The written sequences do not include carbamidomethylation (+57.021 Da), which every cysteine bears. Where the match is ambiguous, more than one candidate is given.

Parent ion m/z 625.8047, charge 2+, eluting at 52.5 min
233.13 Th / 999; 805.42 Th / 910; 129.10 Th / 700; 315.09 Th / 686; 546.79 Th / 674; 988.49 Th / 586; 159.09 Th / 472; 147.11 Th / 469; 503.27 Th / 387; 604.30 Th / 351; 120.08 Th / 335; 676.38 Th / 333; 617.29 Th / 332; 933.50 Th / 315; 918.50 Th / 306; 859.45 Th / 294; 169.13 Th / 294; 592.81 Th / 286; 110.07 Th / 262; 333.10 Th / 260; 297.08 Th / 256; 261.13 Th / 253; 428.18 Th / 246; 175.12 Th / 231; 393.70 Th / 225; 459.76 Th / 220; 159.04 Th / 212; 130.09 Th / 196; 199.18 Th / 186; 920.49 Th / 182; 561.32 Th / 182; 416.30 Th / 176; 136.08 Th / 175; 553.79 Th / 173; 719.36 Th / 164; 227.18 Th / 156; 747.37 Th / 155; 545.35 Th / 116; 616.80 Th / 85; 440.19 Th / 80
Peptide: [Carbamyl]-DSSIEMELRK, 99%
Elemental formula: C50H87N15O20S | Error: -1.9 ppm | Share of listed intensity explained: 49% | Bond coverage: 8 of 9 | From protein: MAX gene-associated protein (MGA, Q8IWI9) | Position in protein: 2785-2794 | Species: Homo sapiens | Residues the ladder does not order: L8-R9
Marked peaks:
m/z 805.42: y6
m/z 129.10: y1-H2O
m/z 315.09: b3-H2O
m/z 546.79: y9(2+)
m/z 147.11: y1
m/z 503.27: y8(2+)
m/z 676.38: y5
m/z 617.29: parent-NH3(2+)
m/z 918.50: y7
m/z 333.10: b3
m/z 428.18: b4-H2O
m/z 459.76: y7(2+)
m/z 159.04: b1
m/z 130.09: y1-NH3
m/z 416.30: y3
m/z 545.35: y4
m/z 616.80: parent-H2O(2+)

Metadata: Sample origin: Homo sapiens. Experimental condition: strain: U2OS; treatment: hydroxyurea; time: 24 h; extract: His10-SUMO-2 conjugate purification (denaturing). Protease used: trypsin. Fragmentation technique: HCD.